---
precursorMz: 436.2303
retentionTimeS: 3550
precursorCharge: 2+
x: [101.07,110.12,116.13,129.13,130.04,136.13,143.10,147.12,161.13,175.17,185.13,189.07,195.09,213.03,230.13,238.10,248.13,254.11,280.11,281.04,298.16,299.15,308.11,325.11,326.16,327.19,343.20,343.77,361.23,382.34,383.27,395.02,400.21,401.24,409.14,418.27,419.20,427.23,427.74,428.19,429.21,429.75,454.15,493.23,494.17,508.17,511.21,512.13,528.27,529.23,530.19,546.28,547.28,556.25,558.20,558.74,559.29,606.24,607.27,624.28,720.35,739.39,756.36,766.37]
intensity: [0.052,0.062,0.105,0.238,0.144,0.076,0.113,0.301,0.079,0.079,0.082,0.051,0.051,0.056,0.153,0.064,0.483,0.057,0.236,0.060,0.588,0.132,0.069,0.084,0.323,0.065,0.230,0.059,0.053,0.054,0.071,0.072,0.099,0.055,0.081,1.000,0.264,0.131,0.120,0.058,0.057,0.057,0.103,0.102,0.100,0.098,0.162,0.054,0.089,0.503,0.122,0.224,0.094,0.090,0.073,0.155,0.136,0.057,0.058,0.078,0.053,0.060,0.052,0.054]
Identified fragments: a3 at 298.16; y6-NH3 at 529.23; y2 at 248.13; b3 at 326.16; y1 at 147.12; y1-H2O at 129.13; y6 at 546.28; y2-H2O at 230.13; precursor-H2O^2 at 427.23; y6-NH3 M+1 at 530.19; y6 M+1 at 547.28; y6-H2O at 528.27; a2 at 185.13; b7 at 624.28; b4 at 383.27; b3-H2O at 308.11; y8-NH3 at 739.39; b7-H2O at 606.24; b2 at 213.03; y8 at 756.36; b2-H2O at 195.09
What it could be:
* DPLGPGSTK (very strong)
PTMs: none
Elemental formula: C37H62N10O14
Calculated mass: 870.4447 Da
Precursor error: +1.5 ppm
Share of listed intensity explained: 44%
Cleavages seen: 6 of 8
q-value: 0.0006

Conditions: Sample from Mus musculus. The digestion used trypsin. The spectra come from Orbitrap Fusion Lumos, and fragmentation was by HCD. Expect fragment mass errors of up to 0.5 m/z.